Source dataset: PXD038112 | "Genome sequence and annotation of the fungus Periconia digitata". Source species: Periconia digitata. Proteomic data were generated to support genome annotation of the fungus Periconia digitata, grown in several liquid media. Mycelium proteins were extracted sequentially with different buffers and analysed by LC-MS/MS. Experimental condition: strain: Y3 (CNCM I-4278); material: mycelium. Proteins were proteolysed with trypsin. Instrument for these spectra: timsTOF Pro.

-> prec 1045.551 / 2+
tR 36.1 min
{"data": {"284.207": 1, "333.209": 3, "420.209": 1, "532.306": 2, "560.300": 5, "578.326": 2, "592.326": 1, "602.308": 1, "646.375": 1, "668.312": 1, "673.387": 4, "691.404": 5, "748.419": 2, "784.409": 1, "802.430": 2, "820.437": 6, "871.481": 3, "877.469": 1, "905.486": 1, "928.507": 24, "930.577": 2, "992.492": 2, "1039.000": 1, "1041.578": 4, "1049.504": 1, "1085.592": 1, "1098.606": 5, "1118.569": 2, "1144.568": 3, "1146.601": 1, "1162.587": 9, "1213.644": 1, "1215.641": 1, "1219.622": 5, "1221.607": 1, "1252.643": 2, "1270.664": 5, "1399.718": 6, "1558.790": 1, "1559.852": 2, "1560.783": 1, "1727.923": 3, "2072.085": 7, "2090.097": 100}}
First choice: YTVTLIEGDGIGPEIAQSVK
Certainty: 0.99
Other candidates: none
Monoisotopic mass: 2089.0943 Da | Backbone bonds with an ion: 10 of 19 | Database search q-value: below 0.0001 | Protein's organism: Periconia digitata
Annotation: 333.209 = y3, 532.306 = y5, 560.300 = b5-H2O, 578.326 = b5, 673.387 = b6-H2O, 691.404 = b6, 802.430 = b7-H2O, 820.437 = b7, 871.481 = y8, 877.469 = b8, 928.507 = y9, 992.492 = b9, 1041.578 = y10, 1049.504 = b10, 1098.606 = y11, 1144.568 = b11-H2O, 1162.587 = b11, 1213.644 = y12, 1219.622 = b12, 1252.643 = y13-H2O, 1270.664 = y13, 1399.718 = y14, 1558.790 = b15, 2090.097 = precursor